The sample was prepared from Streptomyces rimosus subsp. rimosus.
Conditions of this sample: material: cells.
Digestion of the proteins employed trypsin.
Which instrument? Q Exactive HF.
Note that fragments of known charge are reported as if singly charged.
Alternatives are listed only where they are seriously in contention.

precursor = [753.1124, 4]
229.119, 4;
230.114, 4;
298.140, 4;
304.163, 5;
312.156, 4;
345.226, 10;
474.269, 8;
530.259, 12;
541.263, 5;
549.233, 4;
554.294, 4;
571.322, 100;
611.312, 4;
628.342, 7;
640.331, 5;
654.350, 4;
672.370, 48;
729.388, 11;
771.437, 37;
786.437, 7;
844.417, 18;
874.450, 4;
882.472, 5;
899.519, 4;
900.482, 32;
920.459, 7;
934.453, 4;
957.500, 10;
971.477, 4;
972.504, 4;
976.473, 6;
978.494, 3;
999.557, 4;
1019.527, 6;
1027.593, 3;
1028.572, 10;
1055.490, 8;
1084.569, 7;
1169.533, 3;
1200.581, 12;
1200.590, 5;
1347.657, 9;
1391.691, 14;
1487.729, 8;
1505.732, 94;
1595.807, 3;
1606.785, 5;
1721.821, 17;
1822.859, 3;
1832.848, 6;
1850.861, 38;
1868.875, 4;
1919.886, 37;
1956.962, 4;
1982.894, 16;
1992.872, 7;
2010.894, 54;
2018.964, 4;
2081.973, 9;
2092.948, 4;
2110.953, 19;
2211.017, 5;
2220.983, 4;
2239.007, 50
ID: KLSLEQSLEFC[Carbamidomethyl]RDDEC[Carbamidomethyl]VEVTPEAVR
Assignment confidence: 0.99
Modified residues: carbamidomethylation on C11 and carbamidomethylation on C16
Formula: C126H205N35O46S2
Share of listed intensity explained: 57%
Bond coverage: 13 of 24
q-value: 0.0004
Protein: Large ribosomal subunit assembly factor BipA (typA, A0ABY3Z130)
Location: 590-614
Taxon: Streptomyces rimosus
Stretches of unproven order: K1-S7, F10-D13, A23-R25
Assignments: [(229.12, "VE internal"), (298.14, "PEA internal"), (345.23, "y3"), (474.27, "y4"), (554.29, "y5-NH3"), (571.32, "y5"), (672.37, "y6"), (771.44, "y7"), (786.44, "b7"), (882.47, "y8-H2O"), (899.52, "b8"), (900.48, "y8"), (999.56, "y9"), (1028.57, "b9"), (1055.49, "b17^2"), (1169.53, "b19^2"), (1606.79, "b13"), (1721.82, "b14"), (1822.86, "a15"), (1832.85, "b15-H2O"), (1850.86, "b15"), (1982.89, "a16"), (1992.87, "b16-H2O"), (2010.89, "b16"), (2092.95, "b17-NH3"), (2211.02, "a18"), (2220.98, "b18-H2O"), (2239.01, "b18")]